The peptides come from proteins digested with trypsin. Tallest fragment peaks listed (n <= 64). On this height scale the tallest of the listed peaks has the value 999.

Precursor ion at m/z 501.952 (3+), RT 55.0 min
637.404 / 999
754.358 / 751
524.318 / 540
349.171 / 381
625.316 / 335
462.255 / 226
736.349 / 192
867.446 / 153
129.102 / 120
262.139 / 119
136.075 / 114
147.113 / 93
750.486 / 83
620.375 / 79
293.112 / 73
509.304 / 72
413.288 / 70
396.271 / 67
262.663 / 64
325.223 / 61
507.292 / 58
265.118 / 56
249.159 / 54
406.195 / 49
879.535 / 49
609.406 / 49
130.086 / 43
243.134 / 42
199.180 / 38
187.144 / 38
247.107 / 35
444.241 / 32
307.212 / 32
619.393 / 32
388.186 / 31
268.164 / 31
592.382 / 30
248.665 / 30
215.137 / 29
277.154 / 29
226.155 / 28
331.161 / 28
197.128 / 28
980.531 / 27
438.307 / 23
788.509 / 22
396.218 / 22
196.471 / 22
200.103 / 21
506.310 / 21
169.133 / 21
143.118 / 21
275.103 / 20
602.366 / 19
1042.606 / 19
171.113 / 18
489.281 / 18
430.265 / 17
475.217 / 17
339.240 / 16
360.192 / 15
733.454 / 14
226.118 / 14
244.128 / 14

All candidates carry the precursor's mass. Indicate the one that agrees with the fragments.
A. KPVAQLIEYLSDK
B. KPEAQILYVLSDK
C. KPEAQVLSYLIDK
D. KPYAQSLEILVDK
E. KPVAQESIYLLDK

Candidate A. Number of matched b and y ions: 15 for A, 6 for B, 3 for C, 3 for D and 7 for E.

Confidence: 0.99
Fragment matches: 637.404 (b6+), 754.358 (y6+), 524.318 (b5+), 349.171 (y3+), 625.316 (y5+), 462.255 (y4+), 736.349 (y6-H2O+), 867.446 (y7+), 129.102 (y1-H2O+), 262.139 (y2+), 136.075 (immonium Y), 147.113 (y1+), 750.486 (b7+), 620.375 (b6-NH3+), 293.112 (int. EY), 509.304 (int. PVAQL), 262.663 (b5++), 325.223 (b3+), 507.292 (b5-NH3+), 265.118 (int. EY-CO), 249.159 (int. YL-CO), 406.195 (int. IEY), 879.535 (b8+), 609.406 (a6+), 130.086 (y1-NH3+), 243.134 (int. IE), 444.241 (y4-H2O+), 307.212 (b3-H2O+), 619.393 (b6-H2O+), 388.186 (int. IEY-H2O), 268.164 (int. PVA), 215.137 (int. IE-CO), 277.154 (int. YL), 226.155 (b2+), 331.161 (y3-H2O+), 197.128 (int. PV), 980.531 (y8+), 200.103 (int. AQ), 506.310 (b5-H2O+), 169.133 (int. PV-CO), 143.118 (int. VA-CO), 275.103 (int. EY-H2O), 171.113 (int. VA), 733.454 (b7-NH3+), 244.128 (y2-H2O+)